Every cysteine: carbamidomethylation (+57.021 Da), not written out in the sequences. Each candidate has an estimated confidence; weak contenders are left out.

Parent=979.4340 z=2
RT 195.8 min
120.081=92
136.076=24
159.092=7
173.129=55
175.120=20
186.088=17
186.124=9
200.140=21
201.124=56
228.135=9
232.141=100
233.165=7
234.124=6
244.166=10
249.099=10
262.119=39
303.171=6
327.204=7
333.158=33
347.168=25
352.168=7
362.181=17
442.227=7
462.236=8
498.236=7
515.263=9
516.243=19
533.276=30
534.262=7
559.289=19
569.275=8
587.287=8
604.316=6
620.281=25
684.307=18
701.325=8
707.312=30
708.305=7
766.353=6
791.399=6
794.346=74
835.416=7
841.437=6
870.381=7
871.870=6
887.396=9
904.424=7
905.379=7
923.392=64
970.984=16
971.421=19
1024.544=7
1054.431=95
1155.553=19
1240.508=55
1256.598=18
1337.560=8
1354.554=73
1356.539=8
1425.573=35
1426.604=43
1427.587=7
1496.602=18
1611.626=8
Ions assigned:
y1 +R: 175.120
y2 +G: 232.141
y3 +D: 347.168
y5 +SW: 620.281
y6 +S: 707.312
y7 +S: 794.346
y8 +E: 923.392
y9 +M: 1054.431
y10 +W: 1240.508
y11 +N: 1354.554
b2 +SL: 201.124
b4 +FN: 462.236
b5 +A: 533.276
b6 +A: 604.316
y8-H2O: 905.379
b5-H2O: 515.263
b5-NH3: 516.243
b6-NH3: 587.287
b7-NH3: 701.325
a2: 173.129
internal NA: 186.088
internal FN-CO: 234.124
internal FN: 262.119
internal FNA: 333.158
immonium F: 120.081
immonium W: 159.092
Top candidate: SLFNAANWMESSSWDGR
ID confidence: 99%
Modified residues: none
Matched intensity: 68%
Source protein: Hydroxymethylglutaryl-CoA synthase, mitochondrial (HMGCS2, P54868)
Position in protein: 172-188
Species: Homo sapiens
Precursor neutral mass: 1956.853 Da
Order not shown by the fragments: S1-L2, F3-N4, S13-W14

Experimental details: Organism: Homo sapiens. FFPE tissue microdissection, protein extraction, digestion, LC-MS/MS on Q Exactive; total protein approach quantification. Sample details: material: colorectal tissue, microdissected cells (FFPE); clinical group: cancer. Acquired with HCD fragmentation.